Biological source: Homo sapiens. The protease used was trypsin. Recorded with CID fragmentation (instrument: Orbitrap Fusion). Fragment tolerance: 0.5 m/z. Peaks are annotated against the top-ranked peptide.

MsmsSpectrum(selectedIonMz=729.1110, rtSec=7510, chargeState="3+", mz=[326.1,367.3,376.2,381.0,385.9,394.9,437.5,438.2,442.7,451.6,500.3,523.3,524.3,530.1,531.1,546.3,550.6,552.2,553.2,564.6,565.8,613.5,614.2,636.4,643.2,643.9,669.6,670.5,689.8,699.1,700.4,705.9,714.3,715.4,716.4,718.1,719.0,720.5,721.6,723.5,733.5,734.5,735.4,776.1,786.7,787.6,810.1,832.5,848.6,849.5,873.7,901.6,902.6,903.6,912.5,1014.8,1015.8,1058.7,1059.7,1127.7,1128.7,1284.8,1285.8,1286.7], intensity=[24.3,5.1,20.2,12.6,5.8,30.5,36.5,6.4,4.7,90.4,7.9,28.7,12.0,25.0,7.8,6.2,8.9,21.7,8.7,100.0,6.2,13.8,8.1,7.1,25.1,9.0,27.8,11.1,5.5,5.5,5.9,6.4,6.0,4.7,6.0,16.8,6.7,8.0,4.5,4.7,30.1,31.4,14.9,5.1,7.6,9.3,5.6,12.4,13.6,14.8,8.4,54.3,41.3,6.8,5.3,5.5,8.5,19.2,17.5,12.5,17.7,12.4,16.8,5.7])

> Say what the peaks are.
y1+: 376.2
y2+: 523.3
y3+: 636.4
y4+: 733.5
y4++: 367.3
y5+: 848.6
y7+: 1058.7
y7++: 530.1
y9+: 1284.8
y9++: 643.2
b3++: 394.9
b4+: 901.6
b4++: 451.6
b6+: 1127.7
b6++: 564.6
b8++: 669.6
y4-NH3+: 716.4
b9-H2O++: 718.1
a4+: 873.7
y2+ iso1: 524.3

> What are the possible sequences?
1. [+229.1629]-K[+229.1629]NSIPEPIDPLFK[+229.1629] [firm, 99%]

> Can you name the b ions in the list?
b3, b4, b6 and b8.

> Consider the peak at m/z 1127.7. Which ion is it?
m/z 1127.7 is assigned as b6+, that is, the first 6 residues (KNSIPE), charge 1+.

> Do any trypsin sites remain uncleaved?
Cleavage was missed after K1, for a total of 1.